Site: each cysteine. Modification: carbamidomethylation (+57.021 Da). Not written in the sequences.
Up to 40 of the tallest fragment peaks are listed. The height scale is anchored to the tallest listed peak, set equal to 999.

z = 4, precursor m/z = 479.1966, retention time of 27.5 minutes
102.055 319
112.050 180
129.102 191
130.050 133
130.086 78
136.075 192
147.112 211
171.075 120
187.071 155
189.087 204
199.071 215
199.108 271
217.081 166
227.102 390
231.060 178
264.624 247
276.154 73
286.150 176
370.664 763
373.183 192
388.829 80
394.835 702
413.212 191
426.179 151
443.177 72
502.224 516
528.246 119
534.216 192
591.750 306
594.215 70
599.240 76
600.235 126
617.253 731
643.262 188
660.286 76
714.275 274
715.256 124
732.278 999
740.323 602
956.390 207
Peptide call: RESEDDPESEPDDHEK
How sure: 0.99
Monoisotopic mass: 1912.7559 Da
Intensity explained: 90%
Source protein: Intron Large complex component GCFC2 (GCFC2, P16383)
Peak labels: 147.112 = y1, 276.154 = y2, 413.212 = y3, 528.246 = y4, 264.624 = y4^2, 643.262 = y5, 740.323 = y6, 370.664 = y6^2, 956.390 = y8, 591.750 = y10^2, 394.835 = y10^3, 286.150 = b2, 373.183 = b3, 502.224 = b4, 617.253 = b5, 732.278 = b6, 129.102 = y1-18, 130.086 = y1-17, 426.179 = y7-18^2, 534.216 = y9-18^2, 599.240 = b5-18, 714.275 = b6-18, 715.256 = b6-17, 189.087 = internal ES-28, 199.071 = internal ES-18, 199.108 = internal PE-28, 217.081 = internal ES, 227.102 = internal PE, 231.060 = internal DD, 443.177 = internal PESE, 594.215 = internal PDDHE, 102.055 = immonium E

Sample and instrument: Sample species: Homo sapiens. Sample details: material: colorectal tissue, microdissected cells (FFPE); clinical group: cancer. Cleaved with trypsin. The fragmentation method was HCD.